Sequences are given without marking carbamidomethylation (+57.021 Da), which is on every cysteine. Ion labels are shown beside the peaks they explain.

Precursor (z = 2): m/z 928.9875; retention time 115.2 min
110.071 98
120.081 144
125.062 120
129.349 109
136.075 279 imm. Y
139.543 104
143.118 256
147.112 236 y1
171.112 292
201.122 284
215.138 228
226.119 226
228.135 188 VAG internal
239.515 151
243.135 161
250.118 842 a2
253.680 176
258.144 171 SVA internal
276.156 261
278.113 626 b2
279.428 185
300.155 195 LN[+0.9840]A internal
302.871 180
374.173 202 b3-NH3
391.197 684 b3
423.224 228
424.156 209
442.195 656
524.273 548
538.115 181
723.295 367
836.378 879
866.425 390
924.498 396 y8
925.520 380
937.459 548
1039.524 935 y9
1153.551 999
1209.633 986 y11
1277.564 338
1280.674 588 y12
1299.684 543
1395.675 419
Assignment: NYLSVAGLN[+0.9840]ATESYLLK
Estimated confidence: probable, 90%
Runners-up: none close
PTMs: deamidation on N9; Calculated mass: 1855.9567 Da; Error: +2.0 ppm; Intensity explained: 40%; Bonds covered: 7 of 16; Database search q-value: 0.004; Observed mass: 1855.960 Da; Residues whose order the peaks leave open: N1-Y2, S4-V5, G7-L8, A10-L16

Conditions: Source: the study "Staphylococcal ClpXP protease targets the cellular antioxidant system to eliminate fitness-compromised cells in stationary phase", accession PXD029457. Species: Staphylococcus aureus. Enzyme used for proteolysis: trypsin. Spectrometer: Orbitrap Fusion Lumos.